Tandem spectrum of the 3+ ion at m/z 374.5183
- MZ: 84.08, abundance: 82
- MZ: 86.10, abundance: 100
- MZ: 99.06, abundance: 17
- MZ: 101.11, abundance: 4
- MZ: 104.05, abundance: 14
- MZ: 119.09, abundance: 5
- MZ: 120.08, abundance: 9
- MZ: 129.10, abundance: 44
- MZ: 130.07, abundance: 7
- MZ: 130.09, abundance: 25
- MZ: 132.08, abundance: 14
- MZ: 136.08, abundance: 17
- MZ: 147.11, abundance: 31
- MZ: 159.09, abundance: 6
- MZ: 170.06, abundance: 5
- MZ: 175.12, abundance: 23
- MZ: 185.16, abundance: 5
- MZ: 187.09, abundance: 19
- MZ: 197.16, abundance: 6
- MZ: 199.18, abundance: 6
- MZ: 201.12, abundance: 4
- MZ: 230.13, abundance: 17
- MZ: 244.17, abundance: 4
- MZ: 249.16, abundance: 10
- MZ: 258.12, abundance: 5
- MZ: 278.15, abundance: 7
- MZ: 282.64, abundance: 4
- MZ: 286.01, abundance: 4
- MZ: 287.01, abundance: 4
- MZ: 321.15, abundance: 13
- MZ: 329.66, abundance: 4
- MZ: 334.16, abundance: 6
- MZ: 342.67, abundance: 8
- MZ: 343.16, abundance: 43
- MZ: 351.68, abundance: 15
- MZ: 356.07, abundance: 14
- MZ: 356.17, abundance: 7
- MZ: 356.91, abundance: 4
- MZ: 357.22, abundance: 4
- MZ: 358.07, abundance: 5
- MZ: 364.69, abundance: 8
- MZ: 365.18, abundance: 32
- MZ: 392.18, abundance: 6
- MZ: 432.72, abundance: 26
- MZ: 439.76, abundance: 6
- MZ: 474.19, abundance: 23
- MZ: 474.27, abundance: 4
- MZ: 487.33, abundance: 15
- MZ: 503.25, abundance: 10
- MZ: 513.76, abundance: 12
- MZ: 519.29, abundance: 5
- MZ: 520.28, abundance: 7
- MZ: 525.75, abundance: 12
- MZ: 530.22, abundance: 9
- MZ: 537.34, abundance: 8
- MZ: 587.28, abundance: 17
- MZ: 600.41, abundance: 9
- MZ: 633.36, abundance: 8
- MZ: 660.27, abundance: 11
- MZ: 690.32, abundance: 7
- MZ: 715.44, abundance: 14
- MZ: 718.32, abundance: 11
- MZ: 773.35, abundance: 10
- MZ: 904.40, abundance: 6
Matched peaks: [(84.08, "Imm-K-NH3"), (86.10, "Imm-L/I"), (101.11, "Imm-K"), (104.05, "Imm-M"), (129.10, "y1-H2O"), (130.09, "y1-NH3"), (147.11, "y1"), (159.09, "Imm-W"), (230.13, "a2"), (258.12, "b2"), (278.15, "y2"), (432.72, "y7 2+"), (474.19, "SRDD internal"), (525.75, "y8 2+")]
Best candidate: AWSRDDLMK
Match confidence: 98%
Elemental formula: C48H76N14O15S; Explained intensity: 44%; Backbone bonds with an ion: 4 of 8; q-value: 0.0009; Organism: Bacillus atrophaeus; Residues the ladder does not order: S3-L7
Likely co-fragmented peptide: KLYDLIAKR [z=3] - y1 175.12, y4 487.33, b4 520.28, y5 600.41, b5 633.36, y6 715.44

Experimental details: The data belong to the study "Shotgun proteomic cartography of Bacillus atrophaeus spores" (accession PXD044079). Sample species: Bacillus atrophaeus ATCC 9372. Digestion protease: trypsin. MS instrument: Q Exactive HF.